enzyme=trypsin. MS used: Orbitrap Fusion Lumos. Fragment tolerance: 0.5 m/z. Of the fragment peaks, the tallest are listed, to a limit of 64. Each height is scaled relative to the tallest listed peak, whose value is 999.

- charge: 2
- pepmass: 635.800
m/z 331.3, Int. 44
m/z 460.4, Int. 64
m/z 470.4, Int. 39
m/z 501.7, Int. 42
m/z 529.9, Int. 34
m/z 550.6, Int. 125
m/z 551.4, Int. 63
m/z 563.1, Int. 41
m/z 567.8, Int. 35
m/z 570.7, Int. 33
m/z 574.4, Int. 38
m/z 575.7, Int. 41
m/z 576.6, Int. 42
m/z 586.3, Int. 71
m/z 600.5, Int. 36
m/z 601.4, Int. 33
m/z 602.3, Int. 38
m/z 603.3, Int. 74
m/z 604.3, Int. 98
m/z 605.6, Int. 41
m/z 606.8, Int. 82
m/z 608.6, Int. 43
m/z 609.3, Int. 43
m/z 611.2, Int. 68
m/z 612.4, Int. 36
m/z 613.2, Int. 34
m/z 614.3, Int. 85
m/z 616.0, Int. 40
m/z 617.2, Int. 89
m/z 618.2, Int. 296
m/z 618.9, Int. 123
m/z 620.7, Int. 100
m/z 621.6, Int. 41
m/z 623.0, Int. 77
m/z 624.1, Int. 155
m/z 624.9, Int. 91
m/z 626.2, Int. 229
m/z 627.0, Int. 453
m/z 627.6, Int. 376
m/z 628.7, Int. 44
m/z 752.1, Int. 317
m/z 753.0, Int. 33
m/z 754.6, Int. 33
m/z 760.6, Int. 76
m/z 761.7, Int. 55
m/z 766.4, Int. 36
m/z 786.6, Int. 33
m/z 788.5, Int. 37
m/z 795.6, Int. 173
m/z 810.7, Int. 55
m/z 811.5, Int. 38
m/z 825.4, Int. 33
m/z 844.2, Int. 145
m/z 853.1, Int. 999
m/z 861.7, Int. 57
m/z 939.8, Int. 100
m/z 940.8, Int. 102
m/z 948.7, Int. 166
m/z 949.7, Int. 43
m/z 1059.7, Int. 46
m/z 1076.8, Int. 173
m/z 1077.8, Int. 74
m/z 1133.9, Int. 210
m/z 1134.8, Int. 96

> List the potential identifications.
HGQSTWNEVGR
Match probability: 99%
Competing matches: none

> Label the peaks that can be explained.
y3 (331.3), y4 (460.4), y6 (760.6), y7 (861.7), y8 (948.7), y9 (1076.8), y10 (1133.9), b8 (940.8), y9-17 (1059.7), precursor-18^2 (627.0), y8 isotope (949.7), y9 isotope (1077.8), y10 isotope (1134.8)

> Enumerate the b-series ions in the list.
b8.

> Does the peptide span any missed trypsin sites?
None present.

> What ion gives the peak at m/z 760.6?
Peak at m/z 760.6, assigned y6: the last 6 residues (WNEVGR), charge 1+.